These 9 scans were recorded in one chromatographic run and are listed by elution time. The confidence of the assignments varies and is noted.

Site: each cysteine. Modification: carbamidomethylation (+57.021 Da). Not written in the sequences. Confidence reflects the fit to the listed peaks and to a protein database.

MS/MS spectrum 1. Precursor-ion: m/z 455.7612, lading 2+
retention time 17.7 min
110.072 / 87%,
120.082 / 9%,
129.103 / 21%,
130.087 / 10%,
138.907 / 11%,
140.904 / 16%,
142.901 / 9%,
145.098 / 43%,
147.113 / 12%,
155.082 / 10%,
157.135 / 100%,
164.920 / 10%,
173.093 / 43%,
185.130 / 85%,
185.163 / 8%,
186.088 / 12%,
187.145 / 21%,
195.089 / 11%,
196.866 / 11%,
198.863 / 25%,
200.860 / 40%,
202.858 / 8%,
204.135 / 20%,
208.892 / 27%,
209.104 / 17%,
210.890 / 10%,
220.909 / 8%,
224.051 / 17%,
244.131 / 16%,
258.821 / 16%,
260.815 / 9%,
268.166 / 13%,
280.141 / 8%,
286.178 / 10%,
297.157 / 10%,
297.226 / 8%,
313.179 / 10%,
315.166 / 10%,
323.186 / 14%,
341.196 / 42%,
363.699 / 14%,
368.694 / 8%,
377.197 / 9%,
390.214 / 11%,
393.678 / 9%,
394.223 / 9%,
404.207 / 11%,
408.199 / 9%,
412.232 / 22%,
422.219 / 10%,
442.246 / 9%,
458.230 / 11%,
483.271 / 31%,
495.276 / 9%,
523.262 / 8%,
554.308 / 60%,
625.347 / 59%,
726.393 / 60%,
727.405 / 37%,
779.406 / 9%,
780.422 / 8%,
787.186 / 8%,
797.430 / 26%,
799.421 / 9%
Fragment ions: imm. H = 110.07 | y1-H2O = 129.10 | y1-NH3 = 130.09 | internal AT-CO = 145.10 | y1 = 147.11 | internal AT-H2O = 155.08 | a2 = 157.14 | internal AT = 173.09 | b2 = 185.13 | internal HG = 195.09 | y2 = 204.14 | internal AH = 209.10 | internal ATA = 244.13 | b3-H2O = 268.17 | internal AAH = 280.14 | b3 = 286.18 | y7++ = 313.18 | internal ATAA = 315.17 | y3-H2O = 323.19 | y3 = 341.20 | y8++ = 363.70 | y9-H2O++ = 390.21 | y4-H2O = 394.22 | y4 = 412.23 | y5 = 483.27 | y6 = 554.31 | y7 = 625.35 | y8 = 726.39 | y9 = 797.43
Peptide matches:
1) LATAAAAHGK (0.99)
Precursor error: +5.1 ppm; Bond coverage: 9 of 9; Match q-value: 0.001; Source protein: ATP synthase subunit beta (ATP2, A0A1D8PKZ9); Order not fixed by the main ion series: none

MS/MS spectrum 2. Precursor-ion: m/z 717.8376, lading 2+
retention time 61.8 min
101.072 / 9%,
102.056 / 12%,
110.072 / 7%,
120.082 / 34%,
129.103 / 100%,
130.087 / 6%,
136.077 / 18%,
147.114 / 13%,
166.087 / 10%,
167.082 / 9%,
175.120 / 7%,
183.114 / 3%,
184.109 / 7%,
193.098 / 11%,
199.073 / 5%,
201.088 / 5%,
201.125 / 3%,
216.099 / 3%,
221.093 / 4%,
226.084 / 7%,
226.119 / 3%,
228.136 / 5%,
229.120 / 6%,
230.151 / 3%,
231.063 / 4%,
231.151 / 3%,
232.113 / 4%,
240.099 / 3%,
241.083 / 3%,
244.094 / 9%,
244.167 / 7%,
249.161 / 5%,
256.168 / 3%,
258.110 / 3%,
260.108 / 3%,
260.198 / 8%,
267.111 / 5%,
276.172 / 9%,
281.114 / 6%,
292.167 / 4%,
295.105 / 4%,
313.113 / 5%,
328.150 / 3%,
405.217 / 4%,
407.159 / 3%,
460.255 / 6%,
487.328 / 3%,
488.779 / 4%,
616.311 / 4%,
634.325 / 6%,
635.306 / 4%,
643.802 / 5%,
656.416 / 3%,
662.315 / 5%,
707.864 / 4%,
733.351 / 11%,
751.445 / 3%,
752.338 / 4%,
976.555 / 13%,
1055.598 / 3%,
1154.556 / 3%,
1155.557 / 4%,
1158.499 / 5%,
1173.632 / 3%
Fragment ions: imm. E = 102.06 | imm. F = 120.08 | imm. Y = 136.08 | y1 = 166.09 | b2 = 276.17 | y2 = 281.11 | b3 = 405.22 | y10++ = 643.80 | y9 = 1158.50
Peptide matches:
1) FKENYKVEDDF with an M+1 precursor (0.75)

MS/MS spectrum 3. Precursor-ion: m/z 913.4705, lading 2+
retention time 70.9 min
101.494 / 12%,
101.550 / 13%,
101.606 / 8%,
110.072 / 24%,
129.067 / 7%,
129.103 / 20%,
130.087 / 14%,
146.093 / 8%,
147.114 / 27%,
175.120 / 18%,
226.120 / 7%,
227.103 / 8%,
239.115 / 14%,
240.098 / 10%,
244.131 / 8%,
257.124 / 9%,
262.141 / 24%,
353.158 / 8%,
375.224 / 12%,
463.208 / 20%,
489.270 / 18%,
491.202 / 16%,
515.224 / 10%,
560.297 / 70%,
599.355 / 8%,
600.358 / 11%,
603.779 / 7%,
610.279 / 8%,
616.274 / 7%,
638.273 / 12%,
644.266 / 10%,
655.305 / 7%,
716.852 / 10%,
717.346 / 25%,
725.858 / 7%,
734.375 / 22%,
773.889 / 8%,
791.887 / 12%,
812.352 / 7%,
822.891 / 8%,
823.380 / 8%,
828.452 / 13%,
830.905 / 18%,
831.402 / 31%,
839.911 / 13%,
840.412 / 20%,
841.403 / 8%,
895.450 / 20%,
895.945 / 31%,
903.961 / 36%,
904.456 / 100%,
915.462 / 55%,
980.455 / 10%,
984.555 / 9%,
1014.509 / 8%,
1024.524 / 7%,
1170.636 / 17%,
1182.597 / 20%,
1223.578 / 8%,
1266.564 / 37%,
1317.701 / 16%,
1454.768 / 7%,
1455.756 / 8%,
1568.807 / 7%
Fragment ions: imm. H = 110.07 | y1-H2O = 129.10 | y1-NH3 = 130.09 | y1 = 147.11 | internal PE = 227.10 | b2-H2O = 239.12 | b2-NH3 = 240.10 | y2-H2O = 244.13 | b2 = 257.12 | y2 = 262.14 | b3-H2O = 353.16 | y3 = 375.22 | y4 = 489.27 | b4-NH3 = 491.20 | b9-NH3++ = 603.78 | b5-NH3 = 638.27 | b5 = 655.31 | b11-H2O++ = 716.85 | b11-NH3++ = 717.35 | b11++ = 725.86 | b12-NH3++ = 773.89 | y7 = 828.45 | b13-H2O++ = 830.91 | b13-NH3++ = 831.40 | b13++ = 839.91 | b13++ isotope = 840.41 | parent-H2O++ = 903.96 | parent-NH3++ = 904.46 | b7-NH3 = 980.46 | y8 = 984.56 | y9 = 1170.64 | b9 = 1223.58 | y10 = 1317.70 | y11 = 1454.77 | y12 = 1568.81
Peptide matches:
1) QQNHFWRPEINLDK with an M+1 precursor (0.99)
Bond coverage: 11 of 13; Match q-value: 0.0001; Source protein: Large ribosomal subunit protein uL15 (RPL28, A0A1D8PSC5); Order not fixed by the main ion series: P8-E9

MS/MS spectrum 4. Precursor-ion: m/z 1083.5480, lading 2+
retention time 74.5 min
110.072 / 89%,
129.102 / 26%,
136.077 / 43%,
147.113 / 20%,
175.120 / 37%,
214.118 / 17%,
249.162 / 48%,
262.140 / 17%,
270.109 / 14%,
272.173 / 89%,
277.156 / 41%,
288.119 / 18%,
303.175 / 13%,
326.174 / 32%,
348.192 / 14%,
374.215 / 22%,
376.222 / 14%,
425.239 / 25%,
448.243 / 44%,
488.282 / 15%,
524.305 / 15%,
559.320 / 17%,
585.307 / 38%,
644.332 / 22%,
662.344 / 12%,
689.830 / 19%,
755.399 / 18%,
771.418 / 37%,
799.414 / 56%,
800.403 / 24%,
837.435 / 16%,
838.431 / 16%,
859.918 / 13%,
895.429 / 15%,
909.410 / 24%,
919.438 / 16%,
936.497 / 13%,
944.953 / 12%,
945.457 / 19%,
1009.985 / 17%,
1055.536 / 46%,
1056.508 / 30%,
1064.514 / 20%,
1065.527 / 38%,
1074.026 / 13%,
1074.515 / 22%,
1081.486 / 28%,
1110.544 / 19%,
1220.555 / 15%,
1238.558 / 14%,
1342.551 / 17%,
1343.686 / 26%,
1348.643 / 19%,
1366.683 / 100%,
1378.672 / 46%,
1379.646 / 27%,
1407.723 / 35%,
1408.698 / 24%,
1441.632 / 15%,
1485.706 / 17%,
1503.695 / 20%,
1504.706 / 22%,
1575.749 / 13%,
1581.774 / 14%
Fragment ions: imm. H = 110.07 | y1-H2O = 129.10 | imm. Y = 136.08 | y1 = 147.11 | internal VN = 214.12 | a2 = 249.16 | y2 = 262.14 | b2 = 277.16 | b3 = 376.22 | y4 = 448.24 | y5 = 585.31 | b6-H2O = 644.33 | b6 = 662.34 | y7 = 755.40 | a7 = 771.42 | b7 = 799.41 | y17++ = 895.43 | y18++ = 944.95 | y18++ isotope = 945.46 | b19++ = 1009.99 | y10 = 1055.54 | parent-H2O++ = 1074.03 | parent-NH3++ = 1074.52 | b10 = 1110.54 | y13-H2O = 1348.64 | y13 = 1366.68 | y14-H2O = 1485.71
Peptide matches:
1) YIVNTAHPVDGGWGLHSVDK with an M+1 precursor (0.99)
Bond coverage: 10 of 19; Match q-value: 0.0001; Source protein: Lanosterol synthase (ERG7, Q04782); Order not fixed by the main ion series: Y1-I2, N4-A6, P8-D10, G11-W13, G14-L15, S17-V18

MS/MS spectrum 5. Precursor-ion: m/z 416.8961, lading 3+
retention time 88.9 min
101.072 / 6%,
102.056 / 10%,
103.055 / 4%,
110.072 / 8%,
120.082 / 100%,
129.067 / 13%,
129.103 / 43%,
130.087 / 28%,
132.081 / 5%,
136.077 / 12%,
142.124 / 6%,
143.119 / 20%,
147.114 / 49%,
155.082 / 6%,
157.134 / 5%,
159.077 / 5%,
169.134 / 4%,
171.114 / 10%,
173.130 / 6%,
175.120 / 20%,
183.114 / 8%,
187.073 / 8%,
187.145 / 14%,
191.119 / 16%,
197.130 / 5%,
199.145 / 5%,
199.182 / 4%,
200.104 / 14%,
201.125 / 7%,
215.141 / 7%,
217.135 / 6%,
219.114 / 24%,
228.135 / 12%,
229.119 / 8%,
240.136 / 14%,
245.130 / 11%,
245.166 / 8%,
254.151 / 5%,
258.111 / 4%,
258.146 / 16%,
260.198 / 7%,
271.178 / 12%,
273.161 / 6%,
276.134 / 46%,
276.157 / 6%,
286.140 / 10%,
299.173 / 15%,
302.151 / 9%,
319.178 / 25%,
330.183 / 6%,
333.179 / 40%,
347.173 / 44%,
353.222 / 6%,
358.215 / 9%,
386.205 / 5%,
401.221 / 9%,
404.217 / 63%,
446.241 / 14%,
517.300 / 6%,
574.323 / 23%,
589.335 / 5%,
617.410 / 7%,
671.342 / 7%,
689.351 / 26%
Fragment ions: internal AG-CO = 101.07 | imm. E = 102.06 | imm. F = 120.08 | internal AG = 129.07 | y1-H2O = 129.10 | y1-NH3 = 130.09 | internal AV-CO = 143.12 | y1 = 147.11 | internal GE-CO = 159.08 | internal AV = 171.11 | internal GE = 187.07 | a2 = 191.12 | internal AGA = 200.10 | internal LD-CO = 201.13 | b2 = 219.11 | internal GAV = 228.14 | internal LD = 229.12 | internal AGE = 258.11 | y2-H2O = 258.15 | b3 = 276.13 | y2 = 276.16 | internal LDG = 286.14 | internal AGAV = 299.17 | a4 = 319.18 | y3 = 333.18 | b4 = 347.17 | y4-H2O = 386.21 | y4 = 404.22 | b5 = 446.24 | y5 = 517.30 | y6 = 574.32 | y7-H2O = 671.34 | y7 = 689.35
Peptide matches:
1) FAGAVLDGLAGEK with an M+1 precursor (0.99)
Bond coverage: 11 of 12; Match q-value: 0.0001; Source protein: Malate dehydrogenase (MDH1-1, Q5AMP4); Order not fixed by the main ion series: F1-A2

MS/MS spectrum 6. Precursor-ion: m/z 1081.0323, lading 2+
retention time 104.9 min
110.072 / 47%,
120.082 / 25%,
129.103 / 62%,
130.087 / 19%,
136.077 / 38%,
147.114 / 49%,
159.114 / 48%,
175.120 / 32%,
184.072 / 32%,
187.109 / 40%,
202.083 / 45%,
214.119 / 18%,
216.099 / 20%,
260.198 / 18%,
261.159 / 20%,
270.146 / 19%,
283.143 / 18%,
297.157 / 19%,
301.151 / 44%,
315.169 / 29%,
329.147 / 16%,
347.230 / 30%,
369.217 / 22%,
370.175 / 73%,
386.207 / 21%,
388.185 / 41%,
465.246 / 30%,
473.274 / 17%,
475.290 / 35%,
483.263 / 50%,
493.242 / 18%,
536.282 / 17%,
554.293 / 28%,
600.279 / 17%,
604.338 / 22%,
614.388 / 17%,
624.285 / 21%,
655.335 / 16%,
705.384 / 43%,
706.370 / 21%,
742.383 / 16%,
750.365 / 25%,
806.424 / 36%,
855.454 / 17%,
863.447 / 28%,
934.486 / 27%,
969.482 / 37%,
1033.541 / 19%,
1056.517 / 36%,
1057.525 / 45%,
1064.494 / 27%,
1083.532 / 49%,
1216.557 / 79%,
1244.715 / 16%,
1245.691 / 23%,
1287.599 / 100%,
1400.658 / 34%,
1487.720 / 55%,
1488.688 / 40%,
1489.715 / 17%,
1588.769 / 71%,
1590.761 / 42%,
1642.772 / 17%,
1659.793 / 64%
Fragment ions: y1-H2O = 129.10 | y1-NH3 = 130.09 | imm. Y = 136.08 | y1 = 147.11 | a2 = 159.11 | internal NS-H2O = 184.07 | b2 = 187.11 | internal NS = 202.08 | internal VN = 214.12 | internal QS = 216.10 | y2 = 260.20 | b3-H2O = 283.14 | internal NSL-H2O = 297.16 | b3 = 301.15 | internal NSL = 315.17 | y3 = 347.23 | b4-H2O = 370.18 | internal NSLA = 386.21 | b4 = 388.19 | y4 = 475.29 | b5-H2O = 483.26 | b6-H2O = 554.29 | y10-NH3++ = 600.28 | y5 = 604.34 | b7-H2O = 655.34 | y6 = 705.38 | b8-H2O = 742.38 | y7 = 806.42 | b9-H2O = 855.45 | y8 = 969.48 | y9 = 1056.52 | y9 isotope = 1057.53 | y10 = 1216.56 | y11 = 1287.60 | y12 = 1400.66 | y13 = 1487.72 | y14 = 1588.77 | y15-NH3 = 1642.77 | y15 = 1659.79
Peptide matches:
1) SVNSLATSLACSYTTEQSLK with an M+1 precursor (0.99)
Bond coverage: 18 of 19; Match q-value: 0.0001; Source protein: L-serine ammonia-lyase (CHA1, A0A1D8PGA8); Order not fixed by the main ion series: S1-V2

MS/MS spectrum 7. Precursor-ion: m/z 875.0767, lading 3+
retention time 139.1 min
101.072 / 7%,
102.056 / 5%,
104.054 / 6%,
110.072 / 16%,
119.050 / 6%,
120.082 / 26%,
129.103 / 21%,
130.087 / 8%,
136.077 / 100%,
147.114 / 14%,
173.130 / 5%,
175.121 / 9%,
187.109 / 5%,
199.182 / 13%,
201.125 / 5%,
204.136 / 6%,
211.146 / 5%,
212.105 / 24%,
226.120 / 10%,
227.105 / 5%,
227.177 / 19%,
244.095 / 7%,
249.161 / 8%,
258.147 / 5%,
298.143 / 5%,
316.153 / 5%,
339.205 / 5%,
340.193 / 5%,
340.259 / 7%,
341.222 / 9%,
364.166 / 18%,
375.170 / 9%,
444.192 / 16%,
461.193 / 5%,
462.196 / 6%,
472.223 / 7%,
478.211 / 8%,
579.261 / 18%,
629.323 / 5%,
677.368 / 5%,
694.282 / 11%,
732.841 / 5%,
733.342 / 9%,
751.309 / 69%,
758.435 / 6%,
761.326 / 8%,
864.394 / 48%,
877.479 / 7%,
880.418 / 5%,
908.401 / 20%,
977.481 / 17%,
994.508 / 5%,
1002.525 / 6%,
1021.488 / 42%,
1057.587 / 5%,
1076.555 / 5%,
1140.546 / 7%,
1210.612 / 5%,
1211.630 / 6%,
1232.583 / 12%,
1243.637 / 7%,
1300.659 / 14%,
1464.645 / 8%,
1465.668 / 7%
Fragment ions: imm. M = 104.05 | imm. H = 110.07 | imm. F = 120.08 | y1-H2O = 129.10 | y1-NH3 = 130.09 | imm. Y = 136.08 | y1 = 147.11 | y2-NH3 = 187.11 | internal II-CO = 199.18 | y2 = 204.14 | internal IP = 211.15 | internal PN = 212.11 | internal II = 227.18 | y3 = 364.17 | internal PNY = 375.17 | y4 = 478.21 | y5 = 579.26 | y6 = 694.28 | b12-H2O++ = 732.84 | a6 = 733.34 | y7 = 751.31 | b6 = 761.33 | y8 = 864.39 | b7 = 908.40 | y9 = 977.48 | b8 = 1021.49 | y10 = 1140.55 | b10 = 1232.58 | b12-NH3 = 1465.67
Peptide matches:
1) MTDLYHFIPNYSYIIGDTNCGK with an M+1 precursor (0.98)
Bond coverage: 14 of 21; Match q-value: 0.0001; Source protein: Genetic interactor of prohibitins 3, mitochondrial (GEP3, Q5ADV5); Order not fixed by the main ion series: M1-H6, P9-N10, Y11-S12

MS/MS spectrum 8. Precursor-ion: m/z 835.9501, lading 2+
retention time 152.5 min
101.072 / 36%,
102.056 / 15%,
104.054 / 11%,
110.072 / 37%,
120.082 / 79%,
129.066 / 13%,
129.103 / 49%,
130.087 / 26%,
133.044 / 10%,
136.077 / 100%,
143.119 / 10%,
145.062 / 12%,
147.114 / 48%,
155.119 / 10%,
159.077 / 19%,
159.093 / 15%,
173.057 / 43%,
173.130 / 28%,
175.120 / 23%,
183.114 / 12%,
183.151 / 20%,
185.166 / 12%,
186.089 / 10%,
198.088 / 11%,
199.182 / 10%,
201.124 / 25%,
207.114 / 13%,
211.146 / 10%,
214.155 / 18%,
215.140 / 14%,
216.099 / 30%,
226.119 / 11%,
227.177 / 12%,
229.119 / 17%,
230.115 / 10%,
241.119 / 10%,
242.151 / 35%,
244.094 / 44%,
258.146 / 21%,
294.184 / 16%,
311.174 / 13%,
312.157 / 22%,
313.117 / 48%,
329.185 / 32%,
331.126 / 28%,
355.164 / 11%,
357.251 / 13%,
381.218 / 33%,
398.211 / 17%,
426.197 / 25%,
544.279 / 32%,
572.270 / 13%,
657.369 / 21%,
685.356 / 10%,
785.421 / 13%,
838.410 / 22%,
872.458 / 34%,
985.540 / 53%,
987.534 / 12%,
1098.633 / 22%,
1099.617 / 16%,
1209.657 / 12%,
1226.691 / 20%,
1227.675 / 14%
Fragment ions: imm. Q = 101.07 | imm. F = 120.08 | internal GA = 129.07 | y1-H2O = 129.10 | y1-NH3 = 130.09 | imm. Y = 136.08 | a2 = 145.06 | y1 = 147.11 | internal AS = 159.08 | b2 = 173.06 | internal SL-CO = 173.13 | internal SL-H2O = 183.11 | internal IL-CO = 199.18 | internal SL = 201.12 | internal LQ-CO = 214.16 | a3 = 216.10 | internal IL = 227.18 | internal LQ = 242.15 | b3 = 244.09 | y2 = 294.18 | internal SLQ-H2O = 311.17 | b4-H2O = 313.12 | internal SLQ = 329.19 | b4 = 331.13 | y3 = 381.22 | b5-H2O = 426.20 | y4 = 544.28 | b6 = 572.27 | y5 = 657.37 | b7 = 685.36 | y6 = 785.42 | y7 = 872.46 | y8 = 985.54 | y9 = 1098.63 | y10-NH3 = 1209.66 | y10 = 1226.69
Peptide matches:
1) DGASLQILSQLYSFK with an M+1 precursor (0.99)
Bond coverage: 13 of 14; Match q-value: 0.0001; Source protein: Presequence protease, mitochondrial (CYM1, Q5A301); Order not fixed by the main ion series: D1-G2

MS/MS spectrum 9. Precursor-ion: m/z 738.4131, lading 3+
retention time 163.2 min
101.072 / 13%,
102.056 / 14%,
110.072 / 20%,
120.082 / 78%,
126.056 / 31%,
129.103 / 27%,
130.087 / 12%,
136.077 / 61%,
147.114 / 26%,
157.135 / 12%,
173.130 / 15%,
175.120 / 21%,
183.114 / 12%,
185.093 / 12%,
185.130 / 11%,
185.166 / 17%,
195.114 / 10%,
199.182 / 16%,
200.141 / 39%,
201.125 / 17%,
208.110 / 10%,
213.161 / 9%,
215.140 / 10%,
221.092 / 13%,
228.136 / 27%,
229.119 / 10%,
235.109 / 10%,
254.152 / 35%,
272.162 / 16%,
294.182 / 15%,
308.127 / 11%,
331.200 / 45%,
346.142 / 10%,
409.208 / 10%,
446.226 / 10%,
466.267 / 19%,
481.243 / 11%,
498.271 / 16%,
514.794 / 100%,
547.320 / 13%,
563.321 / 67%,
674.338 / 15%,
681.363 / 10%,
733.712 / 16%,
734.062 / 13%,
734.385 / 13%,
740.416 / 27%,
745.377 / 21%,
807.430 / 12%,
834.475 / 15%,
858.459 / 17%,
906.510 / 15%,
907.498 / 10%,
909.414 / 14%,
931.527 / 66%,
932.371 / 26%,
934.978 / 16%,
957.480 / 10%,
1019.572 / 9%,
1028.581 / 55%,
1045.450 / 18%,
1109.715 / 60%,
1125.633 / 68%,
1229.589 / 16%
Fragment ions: imm. F = 120.08 | internal AL-CO = 157.14 | internal SL-CO = 173.13 | y1 = 175.12 | internal SL-H2O = 183.11 | internal PS = 185.09 | internal AL = 185.13 | internal VL-CO = 185.17 | internal PP = 195.11 | a2 = 200.14 | internal SL = 201.13 | internal VL = 213.16 | internal TL = 215.14 | b2 = 228.14 | internal LD = 229.12 | internal SAL-H2O = 254.15 | internal SAL = 272.16 | y9++ = 466.27 | b5-NH3 = 481.24 | b5 = 498.27 | y10++ = 514.79 | y5 = 547.32 | y11++ = 563.32 | y8 = 834.48 | y9 = 931.53 | b9-NH3 = 957.48 | y10 = 1028.58 | y11 = 1125.63
Peptide matches:
1) NLGNVLDFTLPPPSSLTSALR with an M+1 precursor (0.90)
Bond coverage: 8 of 20; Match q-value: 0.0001; Source protein: Peroxisome assembly protein 12 (PEX12, A0A1D8PGB2); Order not fixed by the main ion series: N1-L2, G3-V5, L6-L10, S14-L16, T17-L20

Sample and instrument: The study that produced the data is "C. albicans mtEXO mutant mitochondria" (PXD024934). Species sampled: Candida albicans. Sample details: material: isolated mitochondria; extract: FASP trypsin digest. The digestion used trypsin. Instrument: LTQ Orbitrap Elite; fragmentation: HCD.